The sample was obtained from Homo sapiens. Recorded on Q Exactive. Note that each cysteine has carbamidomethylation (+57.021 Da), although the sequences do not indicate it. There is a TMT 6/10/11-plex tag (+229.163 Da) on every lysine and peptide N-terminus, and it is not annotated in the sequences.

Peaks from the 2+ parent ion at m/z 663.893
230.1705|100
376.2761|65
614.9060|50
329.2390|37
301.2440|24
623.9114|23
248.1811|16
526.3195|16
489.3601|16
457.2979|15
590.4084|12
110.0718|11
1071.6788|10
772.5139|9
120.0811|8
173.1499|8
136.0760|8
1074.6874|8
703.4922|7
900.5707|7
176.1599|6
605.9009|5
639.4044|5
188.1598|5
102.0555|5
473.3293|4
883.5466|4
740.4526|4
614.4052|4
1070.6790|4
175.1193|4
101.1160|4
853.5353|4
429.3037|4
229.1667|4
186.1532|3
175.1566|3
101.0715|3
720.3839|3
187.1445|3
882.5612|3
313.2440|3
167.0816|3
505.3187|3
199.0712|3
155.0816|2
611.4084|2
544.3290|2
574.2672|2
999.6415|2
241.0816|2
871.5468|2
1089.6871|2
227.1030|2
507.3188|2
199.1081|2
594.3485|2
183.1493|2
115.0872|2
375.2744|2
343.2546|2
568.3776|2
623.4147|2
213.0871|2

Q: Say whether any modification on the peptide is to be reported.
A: Reportable modification: yes; phosphorylation on S3.

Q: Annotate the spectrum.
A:
Imm-Q	101.0715
intact tag	230.1705
a1	301.2440
b1	329.2390
y1	376.2761
a2	429.3037
b2	457.2979
y2	489.3601
b3-H3PO4	526.3195
y3	590.4084
precursor-H3PO4++	614.9060
b4-H3PO4	639.4044
y4	703.4922
b5-H3PO4	740.4526
y5-H3PO4	772.5139
b6-H3PO4	853.5353
y6-H3PO4	900.5707

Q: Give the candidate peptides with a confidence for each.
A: VQS[+79.9663]LTIK
Confidence in the match: 99%

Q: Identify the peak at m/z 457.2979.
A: What appears at m/z 457.2979 is b2, namely the first 2 residues (VQ), charge 1+.

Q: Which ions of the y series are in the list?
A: y1, y2, y3 and y4.

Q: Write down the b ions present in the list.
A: b1 and b2.

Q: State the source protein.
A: Ankyrin repeat domain-containing protein 50 (ANKRD50, Q9ULJ7), residues 1128 to 1134.